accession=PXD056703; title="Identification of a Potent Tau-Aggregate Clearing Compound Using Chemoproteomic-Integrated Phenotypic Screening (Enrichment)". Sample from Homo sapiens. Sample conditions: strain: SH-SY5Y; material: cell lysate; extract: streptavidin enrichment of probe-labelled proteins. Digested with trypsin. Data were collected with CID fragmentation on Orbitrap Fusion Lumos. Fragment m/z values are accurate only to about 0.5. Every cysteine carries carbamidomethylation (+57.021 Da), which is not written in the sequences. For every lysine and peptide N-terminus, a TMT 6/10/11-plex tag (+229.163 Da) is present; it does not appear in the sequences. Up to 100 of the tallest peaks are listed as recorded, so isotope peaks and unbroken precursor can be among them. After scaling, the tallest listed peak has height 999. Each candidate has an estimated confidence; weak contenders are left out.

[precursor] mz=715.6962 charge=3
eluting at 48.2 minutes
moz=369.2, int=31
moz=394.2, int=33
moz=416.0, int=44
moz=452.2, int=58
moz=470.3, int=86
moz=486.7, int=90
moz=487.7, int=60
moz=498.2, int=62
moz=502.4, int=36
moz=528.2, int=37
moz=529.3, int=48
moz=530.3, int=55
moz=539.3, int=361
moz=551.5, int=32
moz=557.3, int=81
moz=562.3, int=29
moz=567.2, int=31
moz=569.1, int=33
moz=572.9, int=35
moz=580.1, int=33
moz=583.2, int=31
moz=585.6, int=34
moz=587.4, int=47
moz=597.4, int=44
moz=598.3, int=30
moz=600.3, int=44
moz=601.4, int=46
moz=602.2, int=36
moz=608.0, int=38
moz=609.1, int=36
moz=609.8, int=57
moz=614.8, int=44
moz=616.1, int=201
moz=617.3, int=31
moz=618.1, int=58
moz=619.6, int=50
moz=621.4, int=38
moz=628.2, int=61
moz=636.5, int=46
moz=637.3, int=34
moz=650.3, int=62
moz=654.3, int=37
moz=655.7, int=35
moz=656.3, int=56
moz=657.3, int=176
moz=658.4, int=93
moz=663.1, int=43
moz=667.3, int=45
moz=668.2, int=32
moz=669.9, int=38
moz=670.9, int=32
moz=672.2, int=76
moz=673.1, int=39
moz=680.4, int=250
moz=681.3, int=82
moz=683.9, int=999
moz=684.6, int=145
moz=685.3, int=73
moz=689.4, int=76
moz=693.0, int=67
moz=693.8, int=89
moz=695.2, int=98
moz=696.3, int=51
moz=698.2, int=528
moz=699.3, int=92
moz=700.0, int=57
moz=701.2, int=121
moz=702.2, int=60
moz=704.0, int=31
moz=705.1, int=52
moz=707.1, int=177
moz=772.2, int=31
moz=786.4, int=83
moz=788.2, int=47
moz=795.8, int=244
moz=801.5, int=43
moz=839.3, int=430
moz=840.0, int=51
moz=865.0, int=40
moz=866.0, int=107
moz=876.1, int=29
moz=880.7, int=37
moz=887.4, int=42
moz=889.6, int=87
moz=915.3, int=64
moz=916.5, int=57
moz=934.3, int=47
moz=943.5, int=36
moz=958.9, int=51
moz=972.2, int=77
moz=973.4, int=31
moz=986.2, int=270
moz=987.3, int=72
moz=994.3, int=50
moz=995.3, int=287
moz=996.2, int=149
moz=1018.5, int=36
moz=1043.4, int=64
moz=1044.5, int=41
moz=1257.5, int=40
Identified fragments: y(8) at 889.6, y(13)^2 at 616.1, y(14)^2 +E at 680.4, b(3) +GEL at 529.3, b(4) +Q at 657.3, b(5) +E at 786.4, b(7)^2 +EG at 486.7, b(18)^2 at 986.2, b(4) iso1 at 658.4
Candidates:
- GELQEEGAVGGAAEETGRR [0.99]
Modified residues: only the fixed ones
Chemical formula: C84[13C]4H146N27[15N]O34
Monoisotopic mass: 2144.0661 Da
Mass error: +0.3 ppm
Explained intensity: 15%
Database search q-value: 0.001
Protein match: Pecanex-like protein 3 (PCNX3, Q9H6A9)
Protein positions: 558-576
Organism: Homo sapiens
Observed mass: 2144.067 Da
Residues the ladder does not order: G1-L3, A8-G11, A12-R18